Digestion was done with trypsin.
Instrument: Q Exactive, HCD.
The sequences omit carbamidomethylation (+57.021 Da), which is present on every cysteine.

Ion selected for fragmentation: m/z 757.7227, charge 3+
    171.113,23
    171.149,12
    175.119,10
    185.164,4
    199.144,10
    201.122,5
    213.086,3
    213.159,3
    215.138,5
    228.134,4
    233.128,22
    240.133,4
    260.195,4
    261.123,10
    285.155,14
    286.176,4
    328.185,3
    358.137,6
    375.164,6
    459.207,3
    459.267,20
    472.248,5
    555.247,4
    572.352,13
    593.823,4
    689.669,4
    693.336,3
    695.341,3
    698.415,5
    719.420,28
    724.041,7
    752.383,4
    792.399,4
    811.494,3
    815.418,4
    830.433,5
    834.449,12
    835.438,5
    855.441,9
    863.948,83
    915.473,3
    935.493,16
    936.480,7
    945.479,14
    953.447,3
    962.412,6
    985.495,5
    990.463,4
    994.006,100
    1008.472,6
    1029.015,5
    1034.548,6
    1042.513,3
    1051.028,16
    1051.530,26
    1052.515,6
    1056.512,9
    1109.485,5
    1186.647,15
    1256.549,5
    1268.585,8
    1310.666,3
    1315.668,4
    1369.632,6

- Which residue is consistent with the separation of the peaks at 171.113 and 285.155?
  The separation is 114.042, consistent with asparagine (N) at residue mass 114.043.

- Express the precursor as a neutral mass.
  Taking the proton mass 1.00728 off the m/z and then multiplying by 3 gives 2270.146 Da.

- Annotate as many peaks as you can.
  [(994.01, "y16++"), (863.95, "y14++"), (719.42, "y6"), (1051.53, "y17++ M+1"), (171.11, "b2"), (233.13, "internal PY-CO"), (459.27, "y4"), (1051.03, "y17++"), (935.49, "y8"), (945.48, "y15++"), (285.16, "b3"), (572.35, "y5"), (834.45, "y7"), (261.12, "internal PY"), (175.12, "y1"), (855.44, "y14-NH3++"), (936.48, "y15-H2O++"), (375.16, "internal NPY"), (985.50, "y16-NH3++"), (201.12, "internal VT"), (228.13, "internal IN"), (815.42, "y13++"), (792.40, "internal PYRFEV"), (1042.51, "y17-NH3++"), (1310.67, "y11"), (693.34, "internal PYRFE")]

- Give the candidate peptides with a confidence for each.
  GINPYPYRFEVTDFIGNIR, 0.99

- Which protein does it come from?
  Lysine--tRNA ligase (lysS, O67258), residues 36 to 54.